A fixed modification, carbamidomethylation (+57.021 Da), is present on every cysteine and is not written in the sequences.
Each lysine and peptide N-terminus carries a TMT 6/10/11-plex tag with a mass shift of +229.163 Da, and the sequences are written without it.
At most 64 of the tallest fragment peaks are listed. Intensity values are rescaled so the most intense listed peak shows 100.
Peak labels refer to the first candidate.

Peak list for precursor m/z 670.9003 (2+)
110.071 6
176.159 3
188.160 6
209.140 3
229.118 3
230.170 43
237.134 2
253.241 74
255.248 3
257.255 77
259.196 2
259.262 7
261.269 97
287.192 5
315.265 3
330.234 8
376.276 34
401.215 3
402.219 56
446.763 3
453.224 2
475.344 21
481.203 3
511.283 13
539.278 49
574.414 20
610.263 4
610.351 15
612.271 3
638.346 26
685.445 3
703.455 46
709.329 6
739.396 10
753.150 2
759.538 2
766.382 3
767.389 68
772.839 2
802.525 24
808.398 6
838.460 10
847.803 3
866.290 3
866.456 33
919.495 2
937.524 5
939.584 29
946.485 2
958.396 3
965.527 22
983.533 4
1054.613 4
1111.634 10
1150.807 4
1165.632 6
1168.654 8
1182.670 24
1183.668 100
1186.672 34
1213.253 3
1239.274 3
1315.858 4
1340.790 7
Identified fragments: y1 +K (376.276); y2 +V (475.344); y3 +V (574.414); y4 +E (703.455); y5 +V (802.525); y6 +H (939.584); y7 +D (1054.613); b1 +G (287.192); b2 +D (402.219); b3 +H (539.278); b4 +V (638.346); b5 +E (767.389); b6 +V (866.456); b7 +V (965.527); y4-H2O (685.445); a1 (259.196); a3 (511.283); a4 (610.351); a5 (739.396); a6 (838.460); precursor (1340.790); internal HV-CO (209.140); internal VE (229.118); internal HV (237.134); internal DHVE (481.203); imm(H) (110.071); tag ion (230.170)
First choice: GDHVEVVK, 99%
Modifications: only the fixed ones; Error: -0.4 ppm; Order not shown by the fragments: none

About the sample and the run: The sample analysed here came from Mytilus galloprovincialis. Recorded for this sample: run type: fraction series; material: gills; mixed conditions: control, solvent control (acetone) and TDCPP 10 µg/L at 7 and 28 days; extract: high pH reversed-phase peptide fraction; fraction: fraction 3. The digest was prepared with trypsin. Instrument = LTQ Orbitrap Elite.